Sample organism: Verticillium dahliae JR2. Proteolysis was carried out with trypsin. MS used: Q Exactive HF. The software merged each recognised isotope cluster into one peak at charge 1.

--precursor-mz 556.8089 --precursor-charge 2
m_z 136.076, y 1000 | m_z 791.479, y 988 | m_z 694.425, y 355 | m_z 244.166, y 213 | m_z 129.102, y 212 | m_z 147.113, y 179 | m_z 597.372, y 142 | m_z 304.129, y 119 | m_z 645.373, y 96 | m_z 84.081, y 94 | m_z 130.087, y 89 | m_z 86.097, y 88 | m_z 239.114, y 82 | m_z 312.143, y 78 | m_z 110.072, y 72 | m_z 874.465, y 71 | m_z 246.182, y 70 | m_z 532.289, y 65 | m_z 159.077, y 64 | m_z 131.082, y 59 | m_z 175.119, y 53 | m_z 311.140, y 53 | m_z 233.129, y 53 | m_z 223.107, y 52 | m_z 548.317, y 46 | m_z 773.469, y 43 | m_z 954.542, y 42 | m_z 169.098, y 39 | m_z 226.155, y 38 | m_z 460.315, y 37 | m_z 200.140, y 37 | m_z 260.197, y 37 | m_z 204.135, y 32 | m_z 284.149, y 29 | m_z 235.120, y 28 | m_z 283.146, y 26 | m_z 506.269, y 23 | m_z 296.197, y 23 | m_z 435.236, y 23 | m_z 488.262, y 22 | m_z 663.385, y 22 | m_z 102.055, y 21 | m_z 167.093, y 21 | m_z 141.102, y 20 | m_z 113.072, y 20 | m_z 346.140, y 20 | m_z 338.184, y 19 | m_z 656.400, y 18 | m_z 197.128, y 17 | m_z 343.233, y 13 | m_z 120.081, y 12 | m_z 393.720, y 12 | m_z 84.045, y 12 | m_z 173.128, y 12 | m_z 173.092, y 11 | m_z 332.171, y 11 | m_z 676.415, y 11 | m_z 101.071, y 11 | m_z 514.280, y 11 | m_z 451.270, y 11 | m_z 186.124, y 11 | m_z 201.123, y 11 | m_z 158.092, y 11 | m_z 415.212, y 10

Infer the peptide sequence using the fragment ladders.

The neutral mass calculated from the precursor m/z 556.8089 and charge 2+ is 1111.603 Da.

y-ion series, C-terminus onward, starting at 19.018 (water plus a proton):
y1 147.113: +128.095 = K
y2 260.197: +113.084 = L/I
y4 460.315: +200.118 = a gap consistent with L/I + S, or T + V
y5 597.372: +137.057 = H
y6 694.425: +97.053 = P
y7 791.479: +97.054 = P
y8 954.542: +163.063 = Y
The last y ion falls 158.07 short of MH+, which corresponds to a gap consistent with A + S, or G + T

Sequence with mass gaps: <gap 158.07>YPPH<gap 200.118>LK. L is written for L/I.

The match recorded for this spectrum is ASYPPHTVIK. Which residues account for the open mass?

AS accounts for the 158.07 gap (calc. 158.069).
TV accounts for the 200.118 gap (calc. 200.116).
Calculated mass 1111.603 Da; observed 1111.603 Da.

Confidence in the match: 99%
Peak labels: imm. Y (136.076), y7 (791.479), y6 (694.425), y1-H2O (129.102), y1 (147.113), y5 (597.372), b3-H2O (304.129), internal PPHTVI (645.373), imm. K-NH3 (84.081), y1-NH3 (130.087), imm. L/I (86.097), internal HT (239.114), imm. H (110.072), internal PPHTV (532.289), b2 (159.077), a2 (131.082), internal PHTVI (548.317), y7-H2O (773.469), y8 (954.542), y4 (460.315), y2 (260.197), internal PH (235.120), internal PHTV (435.236), internal HTV (338.184), internal TV-CO (173.128), internal PPH (332.171), y6-H2O (676.415), internal HTVI (451.270), internal TV (201.123)